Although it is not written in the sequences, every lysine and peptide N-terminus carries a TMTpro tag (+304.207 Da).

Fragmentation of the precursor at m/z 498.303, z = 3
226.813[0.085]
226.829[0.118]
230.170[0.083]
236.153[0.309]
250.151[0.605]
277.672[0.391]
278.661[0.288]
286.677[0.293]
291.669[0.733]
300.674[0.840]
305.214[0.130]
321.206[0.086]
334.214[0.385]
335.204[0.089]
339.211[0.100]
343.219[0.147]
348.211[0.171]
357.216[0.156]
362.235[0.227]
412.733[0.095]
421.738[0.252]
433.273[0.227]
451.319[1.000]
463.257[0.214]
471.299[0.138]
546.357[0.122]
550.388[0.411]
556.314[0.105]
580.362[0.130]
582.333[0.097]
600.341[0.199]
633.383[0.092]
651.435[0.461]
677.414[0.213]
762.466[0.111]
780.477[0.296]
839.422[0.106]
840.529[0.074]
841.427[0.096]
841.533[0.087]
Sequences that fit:
1. GHTLETVK [confident]
Modifications: only the fixed ones
Elemental formula: C54[13C]14H115N13[15N]4O19
Theoretical neutral mass: 1491.8906 Da
Explained intensity: 63%
Backbone bonds with an ion: 7 of 7
Source protein: Uncharacterized protein (Bd2223, Q6ML03)
Observed mass: 1491.887 Da
Residues the ladder does not order: none
Assigned peaks:
250.151	b2++
291.669	b3-H2O++
300.674	b3++
305.214	intact tag
348.211	b4-H2O++
357.216	b4++
362.235	b1
412.733	b5-H2O++
421.738	b5++
451.319	y1
463.257	b6-H2O++
471.299	a2
550.388	y2
582.333	b3-H2O
600.341	b3
651.435	y3
762.466	y4-H2O
780.477	y4

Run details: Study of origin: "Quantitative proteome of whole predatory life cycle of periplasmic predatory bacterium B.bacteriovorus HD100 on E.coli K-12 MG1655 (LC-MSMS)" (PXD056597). Sample organism: Bdellovibrio bacteriovorus HD100. Sample conditions: strain: HD100 and K-12 MG1655; material: cell pellet; genotype: wild type; medium: Ca/HEPES buffer. Proteins were digested with trypsin. Instrument | Orbitrap Fusion Lumos.